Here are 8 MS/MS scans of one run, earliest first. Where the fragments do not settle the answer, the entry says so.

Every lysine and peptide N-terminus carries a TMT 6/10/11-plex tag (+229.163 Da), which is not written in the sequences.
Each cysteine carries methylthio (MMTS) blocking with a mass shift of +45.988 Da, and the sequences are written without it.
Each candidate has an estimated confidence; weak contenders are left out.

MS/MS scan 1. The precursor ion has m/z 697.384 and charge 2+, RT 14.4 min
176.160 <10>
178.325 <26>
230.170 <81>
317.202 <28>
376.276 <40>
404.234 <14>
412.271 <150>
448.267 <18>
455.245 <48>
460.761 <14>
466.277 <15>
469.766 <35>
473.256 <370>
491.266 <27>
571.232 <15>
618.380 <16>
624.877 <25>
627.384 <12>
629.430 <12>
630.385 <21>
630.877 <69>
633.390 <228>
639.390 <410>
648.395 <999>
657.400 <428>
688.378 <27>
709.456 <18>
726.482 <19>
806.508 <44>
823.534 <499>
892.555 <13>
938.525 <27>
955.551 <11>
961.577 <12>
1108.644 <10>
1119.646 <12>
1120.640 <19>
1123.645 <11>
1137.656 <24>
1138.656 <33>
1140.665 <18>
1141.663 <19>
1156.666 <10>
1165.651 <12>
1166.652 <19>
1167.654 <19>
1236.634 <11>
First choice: SSS[Phospho]PPPRK
Confidence: 0.98
Other possibilities: none close
Fragment annotation:
376.276,y1+
629.430,y3+
726.482,y4+
823.534,y5+
412.271,y5++
317.202,b1+
404.234,b2+
571.232,b3+
709.456,y4-NH3+
806.508,y5-NH3+
892.555,y6-H3PO4+
473.256,b3-H3PO4+
460.761,b7-H3PO4++
648.395,p-H3PO4++
688.378,p-H2O++
448.267,PPPR internal
230.170,cleaved tag

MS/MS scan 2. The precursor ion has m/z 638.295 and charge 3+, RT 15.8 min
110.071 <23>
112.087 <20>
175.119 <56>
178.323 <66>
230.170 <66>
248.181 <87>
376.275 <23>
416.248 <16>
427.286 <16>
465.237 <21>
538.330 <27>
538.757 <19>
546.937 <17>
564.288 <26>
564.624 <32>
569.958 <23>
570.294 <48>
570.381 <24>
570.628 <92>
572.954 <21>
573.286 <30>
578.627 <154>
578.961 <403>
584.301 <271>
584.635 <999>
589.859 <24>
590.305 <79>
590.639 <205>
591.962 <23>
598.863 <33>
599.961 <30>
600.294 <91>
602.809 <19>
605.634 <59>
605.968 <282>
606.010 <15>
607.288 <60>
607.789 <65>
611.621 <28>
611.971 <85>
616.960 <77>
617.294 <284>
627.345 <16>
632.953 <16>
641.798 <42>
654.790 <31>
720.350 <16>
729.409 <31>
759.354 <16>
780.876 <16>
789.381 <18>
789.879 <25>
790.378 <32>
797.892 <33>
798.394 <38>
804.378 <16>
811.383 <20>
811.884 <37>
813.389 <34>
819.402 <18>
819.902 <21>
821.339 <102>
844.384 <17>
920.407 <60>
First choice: M[Oxidation]RS[Phospho]HRVPCGQNTR
Confidence: 0.90
Other possibilities: none close
Fragment annotation:
175.119,y1+
821.339,y7+
920.407,y8+
538.757,y9++
607.288,y10++
641.798,y11-H3PO4++
605.634,p-H3PO4+++
616.960,p-CH4SO+++
110.071,H immonium
112.087,R-NH3 immonium
230.170,cleaved tag
607.789,y10++ M+1

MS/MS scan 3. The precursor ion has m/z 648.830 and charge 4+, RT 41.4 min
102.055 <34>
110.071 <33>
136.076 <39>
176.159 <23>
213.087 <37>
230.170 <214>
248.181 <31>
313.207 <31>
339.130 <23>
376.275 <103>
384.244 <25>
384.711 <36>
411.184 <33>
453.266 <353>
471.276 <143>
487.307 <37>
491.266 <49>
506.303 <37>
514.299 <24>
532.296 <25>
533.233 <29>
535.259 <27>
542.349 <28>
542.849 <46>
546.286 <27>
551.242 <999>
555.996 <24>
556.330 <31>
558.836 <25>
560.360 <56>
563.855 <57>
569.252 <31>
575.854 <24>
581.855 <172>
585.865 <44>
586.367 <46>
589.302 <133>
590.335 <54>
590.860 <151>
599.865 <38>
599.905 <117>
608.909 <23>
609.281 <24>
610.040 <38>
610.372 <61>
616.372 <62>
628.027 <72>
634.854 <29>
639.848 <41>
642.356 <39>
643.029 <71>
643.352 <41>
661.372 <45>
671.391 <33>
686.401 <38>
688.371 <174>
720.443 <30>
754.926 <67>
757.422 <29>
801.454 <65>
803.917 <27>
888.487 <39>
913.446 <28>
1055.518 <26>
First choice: TEEVLSPDGS[Phospho]PSKS[Phospho]PSK
Confidence: 0.70
Other possibilities: TEEVLSPDGS[Phospho]PS[Phospho]KSPSK (0.15)
The fragments leave the site open.
Fragment annotation (best match):
376.275,y1+
560.360,y3+
634.854,y7++
589.302,b3+
688.371,b4+
801.454,b5+
888.487,b6+
542.349,y3-H2O+
585.865,y7-H3PO4++
803.917,y11-H3PO4++
102.055,E immonium
230.170,cleaved tag
586.367,y7-H3PO4++ M+1

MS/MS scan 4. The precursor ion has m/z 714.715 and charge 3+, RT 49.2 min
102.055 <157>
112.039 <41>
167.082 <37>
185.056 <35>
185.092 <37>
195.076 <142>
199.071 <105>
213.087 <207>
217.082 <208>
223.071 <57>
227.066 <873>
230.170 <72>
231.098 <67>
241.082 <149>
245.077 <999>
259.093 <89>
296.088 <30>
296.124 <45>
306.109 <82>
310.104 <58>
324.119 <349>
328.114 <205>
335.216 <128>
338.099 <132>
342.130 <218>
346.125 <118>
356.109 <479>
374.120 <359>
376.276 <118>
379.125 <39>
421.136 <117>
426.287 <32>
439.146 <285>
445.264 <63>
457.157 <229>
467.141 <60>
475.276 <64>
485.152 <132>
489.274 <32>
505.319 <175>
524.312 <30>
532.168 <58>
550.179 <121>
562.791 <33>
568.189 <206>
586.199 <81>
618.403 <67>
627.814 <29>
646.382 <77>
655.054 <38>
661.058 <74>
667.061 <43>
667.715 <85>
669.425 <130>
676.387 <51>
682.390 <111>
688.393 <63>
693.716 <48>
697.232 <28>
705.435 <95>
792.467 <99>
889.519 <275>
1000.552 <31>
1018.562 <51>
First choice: RITS[Phospho]PLM[Oxidation]EPSSIEK
Confidence: 0.85
Other possibilities: RIT[Phospho]SPLM[Oxidation]EPSSIEK (0.05)
The fragments leave the site open.
Fragment annotation (best match):
376.276,y1+
505.319,y2+
618.403,y3+
705.435,y4+
792.467,y5+
889.519,y6+
445.264,y6++
1018.562,y7+
489.274,b6++
562.791,b7++
1000.552,y7-H2O+
669.425,b4-H3PO4+
335.216,b4-H3PO4++
102.055,E immonium
230.170,cleaved tag

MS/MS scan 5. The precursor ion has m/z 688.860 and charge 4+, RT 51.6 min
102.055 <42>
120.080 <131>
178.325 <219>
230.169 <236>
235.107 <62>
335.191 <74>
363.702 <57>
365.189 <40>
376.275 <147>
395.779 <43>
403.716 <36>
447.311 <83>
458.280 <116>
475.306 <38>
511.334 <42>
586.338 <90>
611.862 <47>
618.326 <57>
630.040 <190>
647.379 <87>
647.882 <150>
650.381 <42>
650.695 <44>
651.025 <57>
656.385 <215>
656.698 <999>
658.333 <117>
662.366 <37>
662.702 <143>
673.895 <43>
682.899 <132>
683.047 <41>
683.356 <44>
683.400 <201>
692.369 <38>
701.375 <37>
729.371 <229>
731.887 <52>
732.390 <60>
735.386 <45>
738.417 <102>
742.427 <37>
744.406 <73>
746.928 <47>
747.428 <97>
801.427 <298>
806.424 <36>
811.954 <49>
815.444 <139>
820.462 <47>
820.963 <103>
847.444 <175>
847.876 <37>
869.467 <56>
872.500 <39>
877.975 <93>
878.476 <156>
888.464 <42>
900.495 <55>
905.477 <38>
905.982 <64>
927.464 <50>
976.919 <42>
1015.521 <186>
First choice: LDQTGGVDFQAANVKSS[Phospho]AHLR
Confidence: 0.50
Other possibilities: LDQTGGVDFQAANVKS[Phospho]SAHLR (0.45)
The fragments leave the site open.
Fragment annotation (best match):
731.887,y11++
458.280,b2+
586.338,b3+
744.406,b5+
801.427,b6+
900.495,b7+
1015.521,b8+
611.862,y9-H3PO4++
647.379,y10-H3PO4++
682.899,y11-H3PO4++
746.928,y12-H3PO4++
820.462,y13-H3PO4++
877.975,y14-H3PO4++
872.500,a7+
120.080,F immonium
230.169,cleaved tag
683.400,y11-H3PO4++ M+1
732.390,y11++ M+1
878.476,y14-H3PO4++ M+1

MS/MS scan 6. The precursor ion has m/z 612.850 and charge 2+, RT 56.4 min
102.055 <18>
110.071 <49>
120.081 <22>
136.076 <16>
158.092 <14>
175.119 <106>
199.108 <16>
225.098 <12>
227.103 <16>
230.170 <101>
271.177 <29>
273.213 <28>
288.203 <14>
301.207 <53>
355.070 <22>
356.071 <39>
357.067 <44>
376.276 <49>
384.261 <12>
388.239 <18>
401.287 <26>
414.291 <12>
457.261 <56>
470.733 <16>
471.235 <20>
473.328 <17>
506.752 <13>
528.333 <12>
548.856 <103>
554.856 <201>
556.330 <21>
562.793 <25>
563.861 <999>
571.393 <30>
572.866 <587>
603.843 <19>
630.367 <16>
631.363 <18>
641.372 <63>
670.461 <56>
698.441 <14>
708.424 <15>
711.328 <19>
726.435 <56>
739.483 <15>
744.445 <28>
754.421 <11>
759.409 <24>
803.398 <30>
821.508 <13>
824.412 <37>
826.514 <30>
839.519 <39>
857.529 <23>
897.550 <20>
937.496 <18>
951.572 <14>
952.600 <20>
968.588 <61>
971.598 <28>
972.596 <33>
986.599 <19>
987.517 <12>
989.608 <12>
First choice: ASS[Phospho]VGILLR
Confidence: 0.98
Other possibilities: none close
Fragment annotation:
175.119,y1+
288.203,y2+
401.287,y3+
571.393,y5+
670.461,y6+
301.207,b1+
388.239,b2+
711.328,b5+
824.412,b6+
937.496,b7+
158.092,y1-NH3+
271.177,y2-NH3+
384.261,y3-NH3+
739.483,y7-H3PO4+
826.514,y8-H3PO4+
457.261,b3-H3PO4+
556.330,b4-H3PO4+
726.435,b6-H3PO4+
839.519,b7-H3PO4+
952.600,b8-H3PO4+
273.213,a1+
563.861,p-H3PO4++
603.843,p-H2O++
230.170,cleaved tag

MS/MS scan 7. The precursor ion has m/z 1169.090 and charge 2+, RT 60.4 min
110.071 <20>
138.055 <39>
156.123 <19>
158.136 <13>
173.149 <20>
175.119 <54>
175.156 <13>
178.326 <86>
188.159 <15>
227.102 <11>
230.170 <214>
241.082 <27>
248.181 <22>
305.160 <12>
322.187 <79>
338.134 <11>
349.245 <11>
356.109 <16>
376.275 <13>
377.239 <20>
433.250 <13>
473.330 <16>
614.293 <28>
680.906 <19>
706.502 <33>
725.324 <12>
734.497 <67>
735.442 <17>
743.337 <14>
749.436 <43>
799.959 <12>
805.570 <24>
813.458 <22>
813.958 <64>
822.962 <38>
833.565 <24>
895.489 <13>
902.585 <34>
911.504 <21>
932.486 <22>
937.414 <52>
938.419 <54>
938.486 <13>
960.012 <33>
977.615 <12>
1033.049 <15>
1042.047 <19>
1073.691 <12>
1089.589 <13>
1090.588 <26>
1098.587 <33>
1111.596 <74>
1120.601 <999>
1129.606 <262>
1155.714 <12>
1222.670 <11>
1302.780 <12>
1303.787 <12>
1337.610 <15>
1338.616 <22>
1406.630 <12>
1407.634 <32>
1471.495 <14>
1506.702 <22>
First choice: FKVS[Phospho]GLTEGHEYEFR
Confidence: 0.90
Other possibilities: FKVSGLT[Phospho]EGHEYEFR (0.10)
The fragments leave the site open.
Fragment annotation (best match):
175.119,y1+
322.187,y2+
614.293,y4+
743.337,y5+
937.414,y7+
1337.610,y11+
377.239,b1+
734.497,b2+
833.565,b3+
305.160,y2-NH3+
725.324,y5-H2O+
1406.630,y12-H3PO4+
902.585,b4-H3PO4+
1302.780,b8-H3PO4+
813.458,b11-H3PO4++
1033.049,b14-H3PO4++
349.245,a1+
706.502,a2+
805.570,a3+
110.071,H immonium
230.170,cleaved tag
938.419,y7+ M+1
1303.787,b8-H3PO4+ M+1
1338.616,y11+ M+1

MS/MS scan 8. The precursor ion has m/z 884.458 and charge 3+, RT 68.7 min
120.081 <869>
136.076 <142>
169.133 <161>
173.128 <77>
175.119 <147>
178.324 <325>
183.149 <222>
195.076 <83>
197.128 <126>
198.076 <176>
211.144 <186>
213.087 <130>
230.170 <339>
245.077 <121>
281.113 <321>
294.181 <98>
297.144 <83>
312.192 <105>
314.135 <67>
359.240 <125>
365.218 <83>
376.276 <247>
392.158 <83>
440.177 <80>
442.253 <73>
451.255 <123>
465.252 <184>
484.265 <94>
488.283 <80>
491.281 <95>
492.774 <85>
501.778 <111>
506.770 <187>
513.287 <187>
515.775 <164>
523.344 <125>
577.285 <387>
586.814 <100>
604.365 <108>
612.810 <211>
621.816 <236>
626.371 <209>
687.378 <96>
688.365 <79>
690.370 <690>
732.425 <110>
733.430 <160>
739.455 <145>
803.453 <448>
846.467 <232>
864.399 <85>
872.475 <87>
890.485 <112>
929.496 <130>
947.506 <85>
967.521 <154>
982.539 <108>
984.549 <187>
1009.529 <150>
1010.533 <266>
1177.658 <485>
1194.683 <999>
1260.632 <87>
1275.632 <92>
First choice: M[Oxidation]AEILSGT[Phospho]ETVPLTPVAQEALR
Confidence: 0.85
Other possibilities: M[Oxidation]AEILSGTET[Phospho]VPLTPVAQEALR (0.10)
The fragments leave the site open.
Fragment annotation (best match):
175.119,y1+
359.240,y3+
488.283,y4+
687.378,y6+
442.253,y8++
984.549,y9+
492.774,y9++
1194.683,y11+
577.285,b3+
690.370,b4+
803.453,b5+
890.485,b6+
947.506,b7+
967.521,y9-NH3+
484.265,y9-NH3++
1177.658,y11-NH3+
513.287,b3-CH4SO+
626.371,b4-CH4SO+
739.455,b5-CH4SO+
872.475,b6-H2O+
929.496,b7-H2O+
1260.632,b10-H3PO4+
294.181,PLT-H2O internal
312.192,PLT internal
230.170,cleaved tag

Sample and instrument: Species: Mus musculus. Experimental condition: strain: C57BL/6J; material: quadriceps muscle; extract: TiO2 phosphopeptide enrichment (acetyl-lysine flow-through); sex: male; mixed groups: young, aged, aged + Corylin, pooled reference. Digest: trypsin. Source instrument: Orbitrap Fusion Lumos.